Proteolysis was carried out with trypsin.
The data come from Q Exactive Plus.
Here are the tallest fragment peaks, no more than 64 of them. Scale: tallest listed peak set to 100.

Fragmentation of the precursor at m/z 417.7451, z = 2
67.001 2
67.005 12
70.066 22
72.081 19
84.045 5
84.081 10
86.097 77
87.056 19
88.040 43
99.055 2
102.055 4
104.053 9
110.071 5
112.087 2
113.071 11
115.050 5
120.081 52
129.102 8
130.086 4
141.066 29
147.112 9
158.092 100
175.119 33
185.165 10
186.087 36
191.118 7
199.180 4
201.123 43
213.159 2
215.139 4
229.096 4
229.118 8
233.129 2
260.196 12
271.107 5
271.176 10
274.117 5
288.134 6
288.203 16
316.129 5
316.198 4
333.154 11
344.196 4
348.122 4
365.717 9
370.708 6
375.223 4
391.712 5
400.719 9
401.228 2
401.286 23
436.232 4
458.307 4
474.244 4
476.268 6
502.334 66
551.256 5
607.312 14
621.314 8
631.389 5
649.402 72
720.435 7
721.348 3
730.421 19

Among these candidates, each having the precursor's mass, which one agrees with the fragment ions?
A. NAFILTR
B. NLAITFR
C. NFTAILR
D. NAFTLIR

Answer: D
Matching b and y ions: 6 for A, 2 for B, 4 for C and 8 for D.

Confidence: 99%
Annotation:
86.097 imm L/I
87.056 a1
112.087 imm R-NH3
120.081 imm F
158.092 a2
175.119 y1
186.087 b2
215.139 int TL
271.176 y2-NH3
288.203 y2
316.129 b3-NH3
316.198 y5-H2O++
333.154 b3
401.286 y3
502.334 y4
631.389 y5-H2O
649.402 y5
720.435 y6